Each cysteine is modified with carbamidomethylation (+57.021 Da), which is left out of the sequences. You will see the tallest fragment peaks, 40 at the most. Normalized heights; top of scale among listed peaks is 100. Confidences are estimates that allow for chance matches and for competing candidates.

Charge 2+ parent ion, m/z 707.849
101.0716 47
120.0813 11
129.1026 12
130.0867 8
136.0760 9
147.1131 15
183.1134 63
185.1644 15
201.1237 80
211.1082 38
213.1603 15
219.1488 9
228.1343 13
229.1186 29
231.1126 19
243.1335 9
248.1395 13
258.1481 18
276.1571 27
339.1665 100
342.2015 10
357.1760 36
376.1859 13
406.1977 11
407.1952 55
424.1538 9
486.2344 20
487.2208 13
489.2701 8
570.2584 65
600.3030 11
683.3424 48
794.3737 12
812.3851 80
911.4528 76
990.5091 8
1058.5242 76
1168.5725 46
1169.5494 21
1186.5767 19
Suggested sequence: EVQFVELYMEK
Assignment confidence: 0.99
Elemental formula: C65H99N13O20S | Calculated monoisotopic mass: 1413.6850 Da | Share of listed intensity explained: 86% | Cleavages seen: 9 of 10 | From protein: Pyruvate decarboxylase (BJF96_g10023, A0A2J8D0J1) | Location: 542-552 | Measured neutral mass: 1413.683 Da
Ions assigned:
101.0716 47 immonium Q
120.0813 11 immonium F
129.1026 12 y1-H2O
130.0867 8 y1-NH3
136.0760 9 immonium Y
147.1131 15 y1
183.1134 63 none
185.1644 15 none
201.1237 80 a2
211.1082 38 b2-H2O
213.1603 15 none
219.1488 9 none
228.1343 13 internal VQ
229.1186 29 b2
231.1126 19 none
243.1335 9 internal EL
248.1395 13 none
258.1481 18 none
276.1571 27 y2
339.1665 100 b3-H2O
342.2015 10 internal VEL
357.1760 36 b3
376.1859 13 internal FVE
406.1977 11 internal ELY
407.1952 55 y3
424.1538 9 internal YME
486.2344 20 b4-H2O
487.2208 13 b4-NH3
489.2701 8 internal FVEL
570.2584 65 y4
600.3030 11 none
683.3424 48 y5
794.3737 12 y6-H2O
812.3851 80 y6
911.4528 76 y7
990.5091 8 none
1058.5242 76 y8
1168.5725 46 y9-H2O
1169.5494 21 y9-NH3
1186.5767 19 y9

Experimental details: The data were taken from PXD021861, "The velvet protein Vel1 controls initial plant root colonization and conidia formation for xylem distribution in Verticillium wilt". Sample organism: Verticillium dahliae JR2. Experimental condition: strain: JR2; material: mycelium; medium: potato dextrose medium; time: 72 h growth; extract: GFP-Trap affinity pull-down. Proteins were proteolysed with trypsin. Instrument used: Q Exactive HF. These are deconvoluted peaks, so an ion of higher charge, the precursor included, can appear at its 1+ m/z.